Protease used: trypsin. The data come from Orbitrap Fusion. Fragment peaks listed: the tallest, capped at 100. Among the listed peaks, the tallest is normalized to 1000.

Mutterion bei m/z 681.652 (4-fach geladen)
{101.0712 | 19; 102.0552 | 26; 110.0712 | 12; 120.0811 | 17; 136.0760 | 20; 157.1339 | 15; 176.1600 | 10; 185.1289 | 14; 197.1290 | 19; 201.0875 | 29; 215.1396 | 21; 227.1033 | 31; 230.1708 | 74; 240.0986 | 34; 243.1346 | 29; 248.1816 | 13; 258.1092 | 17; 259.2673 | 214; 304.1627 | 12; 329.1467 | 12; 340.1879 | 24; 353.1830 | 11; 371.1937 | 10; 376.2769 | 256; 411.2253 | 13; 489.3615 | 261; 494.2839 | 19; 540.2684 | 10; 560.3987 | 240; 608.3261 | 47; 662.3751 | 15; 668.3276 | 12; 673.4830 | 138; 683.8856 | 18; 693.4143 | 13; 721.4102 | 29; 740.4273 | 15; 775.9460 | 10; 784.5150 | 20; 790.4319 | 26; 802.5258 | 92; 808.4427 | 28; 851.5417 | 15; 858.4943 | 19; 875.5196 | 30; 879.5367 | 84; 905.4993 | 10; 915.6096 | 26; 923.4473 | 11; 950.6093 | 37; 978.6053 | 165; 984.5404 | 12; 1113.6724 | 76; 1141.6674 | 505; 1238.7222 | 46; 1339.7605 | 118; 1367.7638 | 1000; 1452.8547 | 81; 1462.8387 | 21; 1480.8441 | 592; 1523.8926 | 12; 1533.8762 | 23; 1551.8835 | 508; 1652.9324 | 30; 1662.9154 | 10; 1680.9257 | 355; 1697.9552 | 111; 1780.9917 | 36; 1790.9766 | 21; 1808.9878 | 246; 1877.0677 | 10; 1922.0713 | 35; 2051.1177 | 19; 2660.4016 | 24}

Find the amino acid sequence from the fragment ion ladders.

Neutral mass 2722.579 Da (precursor m/z 681.652, 4+).

Reading from the C-terminal end, the y series starts at water plus a proton (19.018):
y1 376.2769: +357.2591 = K(+229.16)
y2 489.3615: +113.0846 = L/I
y3 560.3987: +71.0372 = A
y4 673.4830: +113.0843 = L/I
y5 802.5258: +129.0428 = E
y6 915.6096: +113.0838 = L/I
MH+ minus the last y ion: 1807.98 = a gap (residues unknown)

b series, N-terminal residue first, counted from a proton (1.007):
b? 879.5367: +878.5294 = a gap (residues unknown)
b? 978.6053: +99.0686 = V
b? 1141.6674: +163.0621 = Y
b? 1238.7222: +97.0548 = P
b? 1367.7638: +129.0416 = E
b? 1480.8441: +113.0803 = L/I
b? 1551.8835: +71.0394 = A
b? 1680.9257: +129.0422 = E
b? 1808.9878: +128.0621 = Q
b? 1922.0713: +113.0835 = L/I
b? 2051.1177: +129.0464 = E

Sequence with mass gaps: [gap 878.5294]VYPELAEQLELALK[TMT6plex]. Any L could be I.

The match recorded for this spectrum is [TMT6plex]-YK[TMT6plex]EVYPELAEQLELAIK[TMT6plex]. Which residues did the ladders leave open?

[TMT6plex]-YK[TMT6plex]E weighs 878.527, for the gap of 878.5294.
Calculated mass 2722.577 Da; observed 2722.579 Da.

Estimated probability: 99%
Fragment matches: Imm-Q 101.0712, Imm-E 102.0552, Imm-Y 136.0760, LA-28 internal 157.1339, LA internal 185.1289, AE internal 201.0875, EL-28 internal 215.1396, PE internal 227.1033, cleaved tag 230.1708, EQ-18 internal 240.0986, EL internal 243.1346, EQ internal 258.1092, AEQ internal 329.1467, PEL internal 340.1879, EQL-18 internal 353.1830, EQL internal 371.1937, y1 376.2769, PELA internal 411.2253, y2 489.3615, y15^4 494.2839, PELAE internal 540.2684, y3 560.3987, PELAEQ internal 668.3276, y4 673.4830, y5-18 784.5150, y5 802.5258, a3 851.5417, b3 879.5367, y6 915.6096, a4 950.6093, b4 978.6053, a5 1113.6724, b5 1141.6674, b6 1238.7222, b7 1367.7638, a8 1452.8547, b8-18 1462.8387, b8 1480.8441, a9 1523.8926, b9-18 1533.8762, b9 1551.8835, a10 1652.9324, b10-18 1662.9154, b10 1680.9257, a11 1780.9917, b11-18 1790.9766, b11 1808.9878, b12 1922.0713, b13 2051.1177